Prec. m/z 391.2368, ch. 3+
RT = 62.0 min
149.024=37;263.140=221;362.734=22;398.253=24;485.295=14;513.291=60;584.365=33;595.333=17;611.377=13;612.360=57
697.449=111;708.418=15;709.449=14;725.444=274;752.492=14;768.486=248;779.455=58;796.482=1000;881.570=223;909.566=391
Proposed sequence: RRAEVLALPF (confident, 99%)
Modifications: none
Molecular formula: C54H90N16O13
Share of listed intensity explained: 96%
Bond coverage: 5 of 9
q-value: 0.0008
Protein: Integrator complex subunit 9 (INTS9, Q9NV88)
Position in protein: 500-509
Neutral mass: 1170.689 Da
Marked peaks: 263.140 y2, 513.291 b4, 612.360 b5, 725.444 b6, 796.482 b7, 909.566 b8, 595.333 b5-NH3, 708.418 b6-NH3, 779.455 b7-NH3, 485.295 a4, 584.365 a5, 697.449 a6, 768.486 a7, 881.570 a8

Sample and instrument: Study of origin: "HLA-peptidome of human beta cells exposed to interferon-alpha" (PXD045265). Species sampled: Homo sapiens. The sample: strain: ECN90 beta-cell line; material: pancreatic beta cells; treatment: interferon-alpha; fraction: even HPLC fractions pool. No protease was used to prepare these peptides. Spectra from Q Exactive HF.